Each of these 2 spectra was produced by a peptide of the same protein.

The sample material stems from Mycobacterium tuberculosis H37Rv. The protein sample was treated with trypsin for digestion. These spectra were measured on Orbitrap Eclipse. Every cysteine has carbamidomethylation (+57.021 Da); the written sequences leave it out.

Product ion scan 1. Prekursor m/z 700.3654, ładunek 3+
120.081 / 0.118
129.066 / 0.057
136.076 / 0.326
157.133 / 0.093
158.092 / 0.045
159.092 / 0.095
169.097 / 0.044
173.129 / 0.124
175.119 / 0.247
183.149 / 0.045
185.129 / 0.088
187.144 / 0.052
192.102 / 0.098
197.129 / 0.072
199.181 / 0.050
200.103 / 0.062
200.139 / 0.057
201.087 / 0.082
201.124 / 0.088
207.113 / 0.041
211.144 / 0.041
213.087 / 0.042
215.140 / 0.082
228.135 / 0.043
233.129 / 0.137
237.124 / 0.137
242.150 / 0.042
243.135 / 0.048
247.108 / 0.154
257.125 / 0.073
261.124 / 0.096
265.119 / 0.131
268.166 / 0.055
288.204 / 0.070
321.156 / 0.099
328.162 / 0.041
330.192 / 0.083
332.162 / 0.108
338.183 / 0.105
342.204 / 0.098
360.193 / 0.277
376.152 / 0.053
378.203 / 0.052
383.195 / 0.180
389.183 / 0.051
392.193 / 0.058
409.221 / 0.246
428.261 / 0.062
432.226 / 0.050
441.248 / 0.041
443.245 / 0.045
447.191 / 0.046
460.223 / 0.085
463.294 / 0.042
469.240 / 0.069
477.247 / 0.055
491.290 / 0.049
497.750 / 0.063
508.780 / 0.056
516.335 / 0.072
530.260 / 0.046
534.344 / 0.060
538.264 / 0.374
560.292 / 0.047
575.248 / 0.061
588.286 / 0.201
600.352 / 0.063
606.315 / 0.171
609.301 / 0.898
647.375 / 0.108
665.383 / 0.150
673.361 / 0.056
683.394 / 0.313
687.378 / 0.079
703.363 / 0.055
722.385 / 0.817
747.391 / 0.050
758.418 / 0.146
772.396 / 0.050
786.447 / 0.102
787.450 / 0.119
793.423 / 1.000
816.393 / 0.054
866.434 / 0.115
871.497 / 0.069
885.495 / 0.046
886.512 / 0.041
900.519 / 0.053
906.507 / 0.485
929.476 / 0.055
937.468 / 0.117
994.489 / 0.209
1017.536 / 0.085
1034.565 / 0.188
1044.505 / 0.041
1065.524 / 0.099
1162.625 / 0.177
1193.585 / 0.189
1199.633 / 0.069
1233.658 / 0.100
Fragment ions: internal AG 129.066; imm(Y) 136.076; internal LA-CO 157.133; y1-NH3+ 158.092; y1+ 175.119; internal LA 185.129; internal TL-CO 187.144; internal TL-H2O 197.129; internal AQ 200.103; internal AE 201.087; internal DP 213.087; internal TL 215.140; a2+ 237.124; internal QL 242.150; b2-H2O+ 247.108; internal GAQ 257.125; y4-NH3++ 261.124; b2+ 265.119; y2-NH3+ 321.156; internal AGAQ 328.162; internal PYA 332.162; y2+ 338.183; internal LLD 342.204; b3-H2O+ 360.193; internal DPY 376.152; b3+ 378.203; internal PYAG 389.183; y3-NH3+ 392.193; y3+ 409.221; internal DPYA 447.191; internal PYAGA 460.223; a4+ 463.294; b4+ 491.290; y9-H2O++ 508.780; y4+ 538.264; b5+ 606.315; y5+ 609.301; b6+ 703.363; y6+ 722.385; y14++ 747.391; y7+ 793.423; b7+ 866.434; y8+ 906.507; b8+ 937.468; b9+ 994.489; y9-NH3+ 1017.536; y9+ 1034.565; b10+ 1065.524; y11+ 1162.625; b11+ 1193.585; y12+ 1233.658
Candidate: YTLLDPYAGAQLALAEAYR
Certainty: 99%

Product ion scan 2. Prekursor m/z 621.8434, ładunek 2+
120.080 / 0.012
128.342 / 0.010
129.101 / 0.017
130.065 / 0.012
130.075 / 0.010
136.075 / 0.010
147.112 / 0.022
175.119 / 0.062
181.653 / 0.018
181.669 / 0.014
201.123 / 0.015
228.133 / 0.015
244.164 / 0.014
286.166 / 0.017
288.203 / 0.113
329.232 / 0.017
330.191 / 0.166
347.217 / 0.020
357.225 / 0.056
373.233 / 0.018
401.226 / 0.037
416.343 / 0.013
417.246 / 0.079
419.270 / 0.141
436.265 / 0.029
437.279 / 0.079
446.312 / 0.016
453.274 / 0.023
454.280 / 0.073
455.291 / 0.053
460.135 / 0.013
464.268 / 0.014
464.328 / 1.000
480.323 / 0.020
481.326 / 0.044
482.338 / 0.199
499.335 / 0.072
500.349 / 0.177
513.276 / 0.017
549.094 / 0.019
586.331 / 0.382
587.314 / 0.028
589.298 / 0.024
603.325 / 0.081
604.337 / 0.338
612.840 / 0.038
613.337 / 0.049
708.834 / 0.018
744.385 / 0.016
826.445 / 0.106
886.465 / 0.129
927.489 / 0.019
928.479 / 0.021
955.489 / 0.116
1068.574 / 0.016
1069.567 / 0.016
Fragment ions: y1+ 175.119; b2+ 201.123; y2+ 288.203; a3+ 329.232; b3+ 357.225; y3+ 417.246; b4-H2O+ 436.265; b4+ 454.280; y9-NH3++ 513.276; y5+ 589.298; prec-H2O++ 612.840; prec-NH3++ 613.337; b8+ 826.445; y8+ 886.465; a9+ 927.489; b9+ 955.489; b10+ 1068.574
Candidate: LSRPVTGDELR
Certainty: 99%

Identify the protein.
Phosphoribosylformylglycinamidine synthase subunit PurL (purL, P9WHL7).

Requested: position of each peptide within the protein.
LSRPVTGDELR (421-431), YTLLDPYAGAQLALAEAYR (492-510).

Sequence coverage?
A total of 30 of 766 residues (4%).